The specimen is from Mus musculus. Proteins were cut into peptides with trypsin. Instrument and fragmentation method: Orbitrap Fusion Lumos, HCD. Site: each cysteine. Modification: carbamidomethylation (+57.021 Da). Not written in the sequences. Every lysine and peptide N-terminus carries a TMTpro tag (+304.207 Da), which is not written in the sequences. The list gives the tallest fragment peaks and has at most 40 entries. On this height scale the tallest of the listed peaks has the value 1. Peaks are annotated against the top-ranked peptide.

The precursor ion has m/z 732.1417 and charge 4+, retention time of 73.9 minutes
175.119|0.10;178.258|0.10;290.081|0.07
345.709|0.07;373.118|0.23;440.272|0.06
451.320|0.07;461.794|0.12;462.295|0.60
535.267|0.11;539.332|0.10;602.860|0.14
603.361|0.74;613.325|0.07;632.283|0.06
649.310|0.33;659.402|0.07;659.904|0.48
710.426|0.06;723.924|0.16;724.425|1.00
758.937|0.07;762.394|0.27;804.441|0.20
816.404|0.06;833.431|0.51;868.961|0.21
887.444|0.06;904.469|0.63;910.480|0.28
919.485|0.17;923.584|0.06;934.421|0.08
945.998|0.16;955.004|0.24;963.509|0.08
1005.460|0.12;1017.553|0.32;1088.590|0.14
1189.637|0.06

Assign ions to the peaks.
y1 = 175.119, y4 = 535.267, y5 = 649.310, y6 = 762.394, y7 = 833.431, y8 = 904.469, y9 = 1017.553, y10 = 1088.590, y11 = 1189.637, b3 = 923.584, b3++ = 462.295, b5++ = 539.332, b6++ = 603.361, b7++ = 659.904, b8++ = 724.425, b9++ = 804.441, b10++ = 868.961, b11++ = 919.485, b12++ = 955.004, y5-NH3 = 632.283, y7-NH3 = 816.404, y8-NH3 = 887.444, b11-H2O++ = 910.480, b12-H2O++ = 945.998, internal EC = 290.081

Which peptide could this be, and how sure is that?
DKAPGQLECETAIAALNSCLR, near certain

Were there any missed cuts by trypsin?
1 found, after K2.